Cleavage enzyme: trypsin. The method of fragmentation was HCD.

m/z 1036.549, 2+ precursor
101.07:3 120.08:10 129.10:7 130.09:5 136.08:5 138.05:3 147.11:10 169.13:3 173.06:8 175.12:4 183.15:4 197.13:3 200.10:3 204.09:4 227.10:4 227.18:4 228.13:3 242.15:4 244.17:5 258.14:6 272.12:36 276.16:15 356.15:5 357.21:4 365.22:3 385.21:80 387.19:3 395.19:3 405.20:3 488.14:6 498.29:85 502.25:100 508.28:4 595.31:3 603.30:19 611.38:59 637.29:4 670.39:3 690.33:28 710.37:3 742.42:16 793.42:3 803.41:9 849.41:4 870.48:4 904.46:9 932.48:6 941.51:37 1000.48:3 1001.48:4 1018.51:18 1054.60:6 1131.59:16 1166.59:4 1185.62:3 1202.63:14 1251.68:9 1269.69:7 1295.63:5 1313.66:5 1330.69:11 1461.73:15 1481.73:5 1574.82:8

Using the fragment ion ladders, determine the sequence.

The precursor's neutral mass is 2071.083 Da, given m/z 1036.549 and charge 2+.

Series: y; read from: C-terminus; start: water plus a proton (19.018):
y1 147.11: +128.09 = K
y2 276.16: +129.05 = E
y4 502.25: +226.09 = a gap that could be E + P
y5 603.30: +101.05 = T
y6 690.33: +87.03 = S
y7 803.41: +113.08 = L/I
y8 904.46: +101.05 = T
y9 1018.51: +114.05 = N
y10 1131.59: +113.08 = L/I
y11 1202.63: +71.04 = A
y12 1330.69: +128.06 = Q
y13 1461.73: +131.04 = M
y14 1574.82: +113.09 = L/I
Delta (MH+ - last y): 497.27 = a gap, left open

b-ion ladder, read starting at the N-terminus, from a single proton (1.007):
b(n) 173.06: +172.05 = a gap that could be D + G
b(n) 272.12: +99.06 = V
b(n) 385.21: +113.09 = L/I
b(n) 498.29: +113.08 = L/I
b(n) 611.38: +113.09 = L/I
b(n) 742.42: +131.04 = M
b(n) 870.48: +128.06 = Q
b(n) 941.51: +71.03 = A
b(n) 1054.60: +113.09 = L/I
b(n) 1269.69: +215.09 = a gap that could be N + T, or Q + S

From these steps alone: <172.05>VLLLMQALNTLST<226.09>EK. Any L could be I.

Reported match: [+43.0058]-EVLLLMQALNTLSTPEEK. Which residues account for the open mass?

[+43.0058]-E accounts for the 172.05 gap (calc. 172.048).
PE accounts for the 226.09 gap (calc. 226.095).
Its calculated mass is 2071.087 Da, and the precursor gives 2071.083.

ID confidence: very high, 99%
Assigned peaks: 147.11 y1, 276.16 y2, 502.25 y4, 603.30 y5, 690.33 y6, 803.41 y7, 904.46 y8, 1018.51 y9, 1131.59 y10, 1202.63 y11, 1330.69 y12, 1461.73 y13, 1574.82 y14, 173.06 b1, 272.12 b2, 385.21 b3, 498.29 b4, 611.38 b5, 742.42 b6, 870.48 b7, 941.51 b8, 1054.60 b9, 1269.69 b11, 129.10 y1-H2O, 130.09 y1-NH3, 258.14 y2-H2O, 387.19 y3-H2O, 1001.48 y9-NH3, 1313.66 y12-NH3, 1251.68 b11-H2O, 357.21 a3, 200.10 int(QA), 227.10 int(PE), 227.18 int(LL), 228.13 int(LN), 356.15 int(PEE), 101.07 immonium Q